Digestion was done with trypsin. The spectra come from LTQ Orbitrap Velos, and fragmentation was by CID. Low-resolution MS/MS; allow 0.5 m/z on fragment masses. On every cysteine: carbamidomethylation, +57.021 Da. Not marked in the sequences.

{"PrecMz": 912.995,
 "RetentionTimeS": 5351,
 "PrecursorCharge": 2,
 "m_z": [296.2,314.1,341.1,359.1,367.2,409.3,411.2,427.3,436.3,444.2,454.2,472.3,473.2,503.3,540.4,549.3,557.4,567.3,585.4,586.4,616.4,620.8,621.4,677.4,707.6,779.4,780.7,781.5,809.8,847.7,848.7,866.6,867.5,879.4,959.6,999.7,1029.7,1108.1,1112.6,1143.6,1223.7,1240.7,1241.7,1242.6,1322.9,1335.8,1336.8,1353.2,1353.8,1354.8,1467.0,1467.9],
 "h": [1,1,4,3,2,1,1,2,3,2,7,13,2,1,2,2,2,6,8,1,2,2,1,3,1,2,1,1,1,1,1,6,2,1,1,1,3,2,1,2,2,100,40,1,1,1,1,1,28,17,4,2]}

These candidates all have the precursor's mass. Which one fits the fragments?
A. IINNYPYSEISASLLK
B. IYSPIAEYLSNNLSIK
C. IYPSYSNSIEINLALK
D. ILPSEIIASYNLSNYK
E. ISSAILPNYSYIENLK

Answer: E, ISSAILPNYSYIENLK. Ion matches (b and y): 1 for A, 0 for B, 2 for C, 4 for D and 16 for E.

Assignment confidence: 0.99
Assignments: 866.6 y7 | 1143.6 y9 | 1240.7 y10 | 620.8 y10 2+ | 1353.8 y11 | 677.4 y11 2+ | 1467.0 y12 | 359.1 b4 | 472.3 b5 | 585.4 b6 | 1223.7 y10-NH3 | 341.1 b4-H2O | 454.2 b5-H2O | 567.3 b6-H2O | 444.2 a5 | 473.2 b5 isotope | 586.4 b6 isotope | 867.5 y7 isotope | 1241.7 y10 isotope | 1354.8 y11 isotope | 1467.9 y12 isotope